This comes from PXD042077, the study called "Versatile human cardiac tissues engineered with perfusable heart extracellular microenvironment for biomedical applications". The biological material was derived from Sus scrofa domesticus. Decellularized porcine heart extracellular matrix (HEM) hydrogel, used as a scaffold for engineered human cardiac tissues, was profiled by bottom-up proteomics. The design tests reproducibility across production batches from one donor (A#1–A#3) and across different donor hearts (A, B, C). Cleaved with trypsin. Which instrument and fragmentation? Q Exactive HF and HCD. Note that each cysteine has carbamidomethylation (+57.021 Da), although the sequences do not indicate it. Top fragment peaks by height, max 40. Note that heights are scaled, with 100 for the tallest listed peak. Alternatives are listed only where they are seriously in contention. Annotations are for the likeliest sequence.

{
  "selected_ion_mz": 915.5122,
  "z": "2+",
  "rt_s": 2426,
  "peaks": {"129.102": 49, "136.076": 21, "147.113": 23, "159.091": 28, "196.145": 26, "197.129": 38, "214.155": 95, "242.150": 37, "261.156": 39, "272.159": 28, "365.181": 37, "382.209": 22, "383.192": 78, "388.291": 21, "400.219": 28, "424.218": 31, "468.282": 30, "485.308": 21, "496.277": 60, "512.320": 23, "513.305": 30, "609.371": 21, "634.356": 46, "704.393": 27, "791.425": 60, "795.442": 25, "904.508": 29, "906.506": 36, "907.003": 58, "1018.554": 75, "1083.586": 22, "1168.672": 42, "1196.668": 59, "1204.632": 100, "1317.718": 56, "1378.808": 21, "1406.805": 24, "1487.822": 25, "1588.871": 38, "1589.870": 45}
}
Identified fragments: 147.11: y1+ +K; 388.29: y3+ +KL; 704.39: y6+ +SND; 791.43: y7+ +S; 904.51: y8+ +L; 1018.55: y9+ +N; 1204.63: y10+ +W; 1317.72: y11+ +L; 1487.82: y13+ +GL; 1588.87: y14+ +T; 242.15: b2+ +QI; 400.22: b4+ +TG; 513.31: b5+ +L; 129.10: y1-H2O+; 485.31: y4-H2O+; 382.21: b4-H2O+; 383.19: b4-NH3+; 496.28: b5-NH3+; 795.44: b7-NH3+; 214.16: a2+; 906.51: parent-H2O++; 907.00: parent-NH3++; 272.16: int. ITG; 159.09: W immonium; 1589.87: y14+ iso1
Putative IDs:
1. QITGLLWNLSSNDKLK, probability 0.99
Mods: none; Formula: C82H136N22O25; Calculated mass: 1829.0047 Da; Precursor mass error: +2.8 ppm; Intensity explained: 69%; Bond coverage: 11 of 15; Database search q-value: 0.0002; Observed mass: 1829.010 Da; Stretches of unproven order: Q1-I2, S11-D13, K14-L15